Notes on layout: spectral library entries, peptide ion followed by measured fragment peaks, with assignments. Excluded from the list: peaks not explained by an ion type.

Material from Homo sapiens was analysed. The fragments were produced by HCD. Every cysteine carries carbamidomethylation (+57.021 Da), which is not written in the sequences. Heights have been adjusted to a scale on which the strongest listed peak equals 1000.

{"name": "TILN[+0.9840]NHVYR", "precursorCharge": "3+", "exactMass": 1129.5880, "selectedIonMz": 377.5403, "mz": [110.073, 175.121, 187.146, 215.141, 287.662, 336.170, 338.185, 344.683, 367.140, 393.683, 402.197, 437.255, 450.228, 458.740, 574.313, 688.358, 786.367, 803.388], "rel_int": [83, 130, 1000, 164, 153, 44, 158, 174, 44, 135, 406, 204, 99, 233, 162, 140, 63, 310], "label": ["imm. H", "y1", "a2", "b2", "y4++", "y5-NH3++", "y2", "y5++", "N[+0.9840]NH internal", "y6-NH3++", "y6++", "y3", "y7-NH3++", "y7++", "y4", "y5", "y6-NH3", "y6"]}
Estimated probability: 0.98

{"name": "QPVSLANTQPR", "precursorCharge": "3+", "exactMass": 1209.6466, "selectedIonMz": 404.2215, "mz": [173.128, 175.118, 201.122, 208.107, 209.091, 255.144, 272.170, 299.157, 383.199, 394.206, 395.190, 400.228, 501.275, 507.290, 525.300, 578.327, 596.338, 597.309, 598.296, 615.318, 668.343, 669.332, 686.355, 692.368], "rel_int": [274, 235, 158, 126, 242, 134, 1000, 111, 99, 308, 91, 255, 338, 476, 108, 197, 74, 296, 242, 401, 306, 308, 106, 136], "label": ["SL-CO internal", "y1", "SL internal", "b2-H2O", "b2-NH3", "y2-NH3", "y2", "y5-H2O++", "y3-NH3", "b4-H2O", "b4-NH3", "y3", "y4", "b5-H2O", "b5", "b6-H2O", "b6", "y5-H2O", "y5-NH3", "y5", "y6-H2O", "y6-NH3", "y6", "b7-H2O"]}
Estimated probability: 0.99

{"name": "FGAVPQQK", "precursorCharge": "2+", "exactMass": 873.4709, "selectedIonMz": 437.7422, "mz": [120.081, 129.102, 130.086, 147.112, 177.101, 197.128, 205.097, 226.118, 257.158, 258.143, 275.171, 276.133, 347.206, 354.175, 375.200, 385.220, 386.205, 482.271, 483.257, 500.282, 599.350, 670.385, 727.408], "rel_int": [608, 84, 15, 24, 88, 21, 386, 107, 51, 67, 108, 451, 114, 85, 18, 23, 23, 20, 57, 1000, 94, 101, 272], "label": ["imm. F", "y1-H2O", "y1-NH3", "y1", "a2", "VP internal", "b2", "PQ internal", "y2-H2O", "y2-NH3", "y2", "b3", "a4", "PQQ internal", "b4", "y3-H2O", "y3-NH3", "y4-H2O", "y4-NH3", "y4", "y5", "y6", "y7"]}
Estimated probability: 0.99